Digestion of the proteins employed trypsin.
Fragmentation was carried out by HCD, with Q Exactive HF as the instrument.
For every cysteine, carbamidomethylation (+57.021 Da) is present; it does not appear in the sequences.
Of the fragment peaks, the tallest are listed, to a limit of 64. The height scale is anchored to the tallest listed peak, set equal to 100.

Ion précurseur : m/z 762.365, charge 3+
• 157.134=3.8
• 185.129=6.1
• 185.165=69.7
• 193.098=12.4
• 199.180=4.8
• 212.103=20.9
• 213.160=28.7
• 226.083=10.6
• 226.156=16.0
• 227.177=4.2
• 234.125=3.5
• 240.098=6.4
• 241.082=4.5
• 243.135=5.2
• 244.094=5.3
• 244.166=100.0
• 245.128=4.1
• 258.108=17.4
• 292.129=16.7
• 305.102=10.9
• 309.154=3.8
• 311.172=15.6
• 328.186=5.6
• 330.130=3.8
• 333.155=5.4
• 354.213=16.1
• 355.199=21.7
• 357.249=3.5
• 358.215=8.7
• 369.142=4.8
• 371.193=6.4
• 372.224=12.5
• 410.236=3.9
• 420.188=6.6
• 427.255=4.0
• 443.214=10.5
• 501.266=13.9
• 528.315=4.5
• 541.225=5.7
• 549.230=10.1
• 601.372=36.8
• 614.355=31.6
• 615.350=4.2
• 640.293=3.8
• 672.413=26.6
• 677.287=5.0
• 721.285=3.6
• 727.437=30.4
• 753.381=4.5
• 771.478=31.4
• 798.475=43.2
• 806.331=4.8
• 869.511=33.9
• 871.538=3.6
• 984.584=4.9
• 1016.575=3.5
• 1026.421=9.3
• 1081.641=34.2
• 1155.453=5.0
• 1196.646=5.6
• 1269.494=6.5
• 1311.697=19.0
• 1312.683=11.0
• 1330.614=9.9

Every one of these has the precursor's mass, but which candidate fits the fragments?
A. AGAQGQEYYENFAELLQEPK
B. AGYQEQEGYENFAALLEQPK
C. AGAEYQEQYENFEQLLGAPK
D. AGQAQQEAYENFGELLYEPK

Candidate B: AGYQEQEGYENFAALLEQPK.

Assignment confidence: very strong
Ions assigned:
226.156: y2-H2O
244.166: y2
292.129: b3
333.155: internal NFA
354.213: y3-H2O
355.199: y3-NH3
371.193: internal LEQ
372.224: y3
420.188: b4
427.255: internal ALLE
501.266: y4
549.230: b5
614.355: y5
677.287: b6
727.437: y6
798.475: y7
806.331: b7
869.511: y8
1016.575: y9
1026.421: b9
1155.453: b10
1269.494: b11
Probable co-eluting peptide: LVDDPNVVAPFLPK/2 at m/z 762.43, with b2 213.160, b3 328.186, y3 357.249, b4 443.214, y5 601.372, y6 672.413, b7 753.381, y7 771.478, y9 984.584, y10 1081.641, y12 1311.697